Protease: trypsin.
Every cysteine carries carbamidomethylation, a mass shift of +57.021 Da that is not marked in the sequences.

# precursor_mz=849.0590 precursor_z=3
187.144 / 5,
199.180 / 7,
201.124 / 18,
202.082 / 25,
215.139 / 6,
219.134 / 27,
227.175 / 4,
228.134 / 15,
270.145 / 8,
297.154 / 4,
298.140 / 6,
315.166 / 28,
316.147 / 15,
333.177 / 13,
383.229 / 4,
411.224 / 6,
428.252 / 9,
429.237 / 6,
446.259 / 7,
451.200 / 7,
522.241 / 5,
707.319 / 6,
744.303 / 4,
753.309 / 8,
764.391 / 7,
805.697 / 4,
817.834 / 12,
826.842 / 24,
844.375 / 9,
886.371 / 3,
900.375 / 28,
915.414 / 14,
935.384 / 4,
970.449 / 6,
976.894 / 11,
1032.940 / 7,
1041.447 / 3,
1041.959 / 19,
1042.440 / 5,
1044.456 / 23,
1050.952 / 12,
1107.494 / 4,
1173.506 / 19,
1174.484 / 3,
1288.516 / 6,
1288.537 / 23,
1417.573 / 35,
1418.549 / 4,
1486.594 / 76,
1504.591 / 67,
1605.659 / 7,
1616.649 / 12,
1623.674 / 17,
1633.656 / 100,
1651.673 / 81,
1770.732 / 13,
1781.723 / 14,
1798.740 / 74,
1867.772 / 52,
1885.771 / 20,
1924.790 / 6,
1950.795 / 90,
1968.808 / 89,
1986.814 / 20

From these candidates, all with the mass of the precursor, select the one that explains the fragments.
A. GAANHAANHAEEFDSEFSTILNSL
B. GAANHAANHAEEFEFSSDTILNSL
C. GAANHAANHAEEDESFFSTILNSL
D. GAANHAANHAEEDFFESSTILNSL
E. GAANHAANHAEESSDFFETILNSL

C
Totals of matched b and y ions: 14 for A, 13 for B, 17 for C, 14 for D and 12 for E.

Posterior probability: 99%
Peak identities:
219.134 → y2
333.177 → y3
446.259 → y4
451.200 → b5
522.241 → b6
707.319 → b8
844.375 → b9
915.414 → b10
1044.456 → b11
1173.506 → b12
1288.537 → b13
1417.573 → b14
1504.591 → b15
1651.673 → b16
1798.740 → b17
1885.771 → b18
1986.814 → b19
201.124 → y2-H2O
315.166 → y3-H2O
316.147 → y3-NH3
428.252 → y4-H2O
429.237 → y4-NH3
1107.494 → y20-H2O^2
1486.594 → b15-H2O
744.303 → b15-NH3^2
1633.656 → b16-H2O
817.834 → b16-NH3^2
1781.723 → b17-NH3
1867.772 → b18-H2O
1968.808 → b19-H2O
1041.447 → b20-H2O^2
1623.674 → a16
187.144 → TI-CO internal
199.180 → IL-CO internal
202.082 → NS internal
215.139 → TI internal
227.175 → IL internal
228.134 → LN internal